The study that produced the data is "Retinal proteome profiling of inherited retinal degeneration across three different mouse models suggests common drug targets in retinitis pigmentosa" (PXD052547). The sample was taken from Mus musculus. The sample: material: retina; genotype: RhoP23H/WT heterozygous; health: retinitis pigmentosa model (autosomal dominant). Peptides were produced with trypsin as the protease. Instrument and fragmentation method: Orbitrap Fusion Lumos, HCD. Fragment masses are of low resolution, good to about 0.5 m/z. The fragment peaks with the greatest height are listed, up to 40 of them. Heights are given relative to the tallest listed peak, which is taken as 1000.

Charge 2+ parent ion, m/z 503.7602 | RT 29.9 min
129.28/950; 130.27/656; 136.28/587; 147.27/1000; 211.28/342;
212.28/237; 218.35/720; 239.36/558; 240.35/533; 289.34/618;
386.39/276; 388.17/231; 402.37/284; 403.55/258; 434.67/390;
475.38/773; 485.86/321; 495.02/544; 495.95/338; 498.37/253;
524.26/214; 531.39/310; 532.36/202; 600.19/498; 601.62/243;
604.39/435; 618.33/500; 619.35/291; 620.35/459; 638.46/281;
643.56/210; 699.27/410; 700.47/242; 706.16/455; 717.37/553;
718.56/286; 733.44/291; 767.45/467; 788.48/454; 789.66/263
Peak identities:
| m/z | ion |
|---|---|
| 289.34 | b2+ +C[+57.0215]K |
| 733.44 | b8+ |
| 388.17 | b3+ or y4+ |
| 475.38 | y5+ or b4+ |
| 532.36 | y6+ or b5+ |
| 495.02 | parent-H2O++ |
Peptide: C[+57.0215]KVSGSGGVR (0.99)
Molecular formula: C39H71N15O14S
Intensity explained: 16%
Protein: INO80 complex subunit E (Ino80e, A0A0U1RP99)
Measured neutral mass: 1005.506 Da